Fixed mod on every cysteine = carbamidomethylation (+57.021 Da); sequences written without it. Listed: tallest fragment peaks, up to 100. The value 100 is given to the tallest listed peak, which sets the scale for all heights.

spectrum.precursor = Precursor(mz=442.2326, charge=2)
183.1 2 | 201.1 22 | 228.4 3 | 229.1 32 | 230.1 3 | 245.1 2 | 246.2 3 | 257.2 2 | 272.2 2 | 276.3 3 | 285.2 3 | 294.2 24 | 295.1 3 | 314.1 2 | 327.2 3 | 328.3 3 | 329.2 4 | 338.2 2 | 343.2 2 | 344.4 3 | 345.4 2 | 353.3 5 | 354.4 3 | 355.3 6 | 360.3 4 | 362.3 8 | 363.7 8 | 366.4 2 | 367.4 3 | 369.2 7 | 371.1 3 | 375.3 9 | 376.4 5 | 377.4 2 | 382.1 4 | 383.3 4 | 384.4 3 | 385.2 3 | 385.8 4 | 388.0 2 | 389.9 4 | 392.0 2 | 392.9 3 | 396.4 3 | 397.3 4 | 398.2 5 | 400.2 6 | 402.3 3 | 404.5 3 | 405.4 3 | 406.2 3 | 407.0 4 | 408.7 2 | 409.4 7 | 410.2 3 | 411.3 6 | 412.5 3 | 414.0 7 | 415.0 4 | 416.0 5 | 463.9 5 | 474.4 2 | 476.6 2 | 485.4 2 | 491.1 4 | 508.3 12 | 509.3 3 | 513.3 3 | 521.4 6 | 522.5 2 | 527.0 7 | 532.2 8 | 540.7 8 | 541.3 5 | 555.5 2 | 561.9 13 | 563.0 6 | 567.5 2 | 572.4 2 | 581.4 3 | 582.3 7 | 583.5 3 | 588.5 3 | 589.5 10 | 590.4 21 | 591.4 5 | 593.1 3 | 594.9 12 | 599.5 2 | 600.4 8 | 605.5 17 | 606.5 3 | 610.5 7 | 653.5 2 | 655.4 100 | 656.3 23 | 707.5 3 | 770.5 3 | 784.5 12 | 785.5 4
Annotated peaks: 294.2 y(2) +FK, 508.3 y(4) +VD, 655.4 y(5) +F, 784.5 y(6) +E, 229.1 b(2) +VE, 590.4 b(5) +FVD, 201.1 a(2), 509.3 y(4)+i, 591.4 b(5)+i, 656.3 y(5)+i, 785.5 y(6)+i
Call: VEFVDFK
Conf.: confident
Share of listed intensity explained: 40% | Backbone bonds with an ion: 4 of 6 | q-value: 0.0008 | Protein match: Protein translocase subunit SecA (secA, Q601A7) | Order taken from the database: V4-D5, F6-K7

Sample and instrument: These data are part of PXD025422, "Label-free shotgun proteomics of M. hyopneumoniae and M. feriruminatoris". Species in the dataset: Mesomycoplasma hyopneumoniae 232 and Mycoplasma feriruminatoris. Experimental condition: strain: 232; material: cells; medium: Hayflick medium without glucose with 0.5% sodium pyruvate; time: 48 h growth. Digest: trypsin. The fragmentation method was CID, and the measurements were made on LTQ Orbitrap Velos. Low-resolution MS/MS; allow 0.5 m/z on fragment masses.